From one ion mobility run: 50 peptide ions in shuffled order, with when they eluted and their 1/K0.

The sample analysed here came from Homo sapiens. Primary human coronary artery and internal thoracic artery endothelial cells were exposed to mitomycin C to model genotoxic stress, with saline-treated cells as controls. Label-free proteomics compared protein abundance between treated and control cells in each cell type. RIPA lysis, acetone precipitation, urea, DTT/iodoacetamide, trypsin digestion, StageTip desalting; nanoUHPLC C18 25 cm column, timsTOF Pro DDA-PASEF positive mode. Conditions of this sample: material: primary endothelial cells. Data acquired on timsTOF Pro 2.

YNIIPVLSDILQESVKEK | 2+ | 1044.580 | 61.7 min | 1.329
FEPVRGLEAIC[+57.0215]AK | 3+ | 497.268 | 31.3 min | 0.781
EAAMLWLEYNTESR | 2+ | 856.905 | 47.3 min | 1.071
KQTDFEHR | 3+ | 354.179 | 5.5 min | 0.688
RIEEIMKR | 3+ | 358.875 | 10.1 min | 0.708
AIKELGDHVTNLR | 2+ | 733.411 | 16.2 min | 1.018
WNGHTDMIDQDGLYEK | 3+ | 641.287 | 25.7 min | 0.856
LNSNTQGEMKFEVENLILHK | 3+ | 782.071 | 44.5 min | 1.000
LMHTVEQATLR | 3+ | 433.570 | 15.4 min | 0.773
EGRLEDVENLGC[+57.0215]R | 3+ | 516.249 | 19.0 min | 0.787
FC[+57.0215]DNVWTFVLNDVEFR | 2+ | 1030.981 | 62.3 min | 1.163
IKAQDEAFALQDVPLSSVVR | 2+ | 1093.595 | 49.9 min | 1.261
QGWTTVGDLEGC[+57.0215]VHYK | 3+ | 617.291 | 33.2 min | 0.895
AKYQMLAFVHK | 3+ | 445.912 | 24.2 min | 0.751
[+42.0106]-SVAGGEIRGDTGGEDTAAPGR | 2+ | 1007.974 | 16.8 min | 1.178
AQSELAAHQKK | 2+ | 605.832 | 5.1 min | 0.922
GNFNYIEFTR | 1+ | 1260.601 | 35.4 min | 1.539
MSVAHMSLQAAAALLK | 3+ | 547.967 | 51.4 min | 0.840
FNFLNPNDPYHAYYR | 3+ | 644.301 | 40.2 min | 0.882
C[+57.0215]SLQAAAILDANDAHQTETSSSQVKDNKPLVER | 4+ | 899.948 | 28.1 min | 1.104
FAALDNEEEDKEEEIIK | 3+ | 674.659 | 28.1 min | 0.951
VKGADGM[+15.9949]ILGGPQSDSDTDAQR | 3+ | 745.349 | 32.2 min | 0.927
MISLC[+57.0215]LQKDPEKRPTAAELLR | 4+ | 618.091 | 33.7 min | 0.912
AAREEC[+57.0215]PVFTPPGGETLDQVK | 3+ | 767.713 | 32.0 min | 0.918
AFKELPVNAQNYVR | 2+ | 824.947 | 28.4 min | 1.068
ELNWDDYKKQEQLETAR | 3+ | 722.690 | 22.9 min | 0.964
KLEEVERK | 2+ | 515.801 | 5.8 min | 0.853
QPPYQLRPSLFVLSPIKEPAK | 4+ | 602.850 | 49.3 min | 0.927
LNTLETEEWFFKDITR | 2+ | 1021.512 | 56.2 min | 1.201
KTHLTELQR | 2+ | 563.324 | 7.6 min | 0.914
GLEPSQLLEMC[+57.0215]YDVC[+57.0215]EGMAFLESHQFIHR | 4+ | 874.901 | 62.1 min | 1.030
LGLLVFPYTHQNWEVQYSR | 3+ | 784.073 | 54.5 min | 0.919
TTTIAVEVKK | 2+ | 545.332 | 12.7 min | 0.882
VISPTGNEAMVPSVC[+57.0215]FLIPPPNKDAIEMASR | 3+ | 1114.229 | 57.2 min | 1.113
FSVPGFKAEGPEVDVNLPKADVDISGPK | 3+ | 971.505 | 49.3 min | 1.157
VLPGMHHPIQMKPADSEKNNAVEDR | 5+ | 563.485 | 15.6 min | 0.892
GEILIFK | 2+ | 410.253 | 37.8 min | 0.748
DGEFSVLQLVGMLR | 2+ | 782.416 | 63.2 min | 1.022
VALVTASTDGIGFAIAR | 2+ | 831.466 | 50.5 min | 1.153
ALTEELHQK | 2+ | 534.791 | 10.0 min | 0.891
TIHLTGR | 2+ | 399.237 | 9.3 min | 0.768
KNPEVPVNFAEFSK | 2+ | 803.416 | 34.5 min | 1.052
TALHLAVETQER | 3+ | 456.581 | 19.0 min | 0.736
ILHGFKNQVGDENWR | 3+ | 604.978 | 19.6 min | 0.868
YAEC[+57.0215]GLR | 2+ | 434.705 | 9.0 min | 0.776
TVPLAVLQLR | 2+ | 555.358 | 48.6 min | 0.927
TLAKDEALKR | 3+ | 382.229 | 7.2 min | 0.745
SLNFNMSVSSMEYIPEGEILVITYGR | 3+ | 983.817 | 61.8 min | 1.177
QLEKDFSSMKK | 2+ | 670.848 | 10.4 min | 0.976
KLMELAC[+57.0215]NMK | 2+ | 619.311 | 19.4 min | 0.925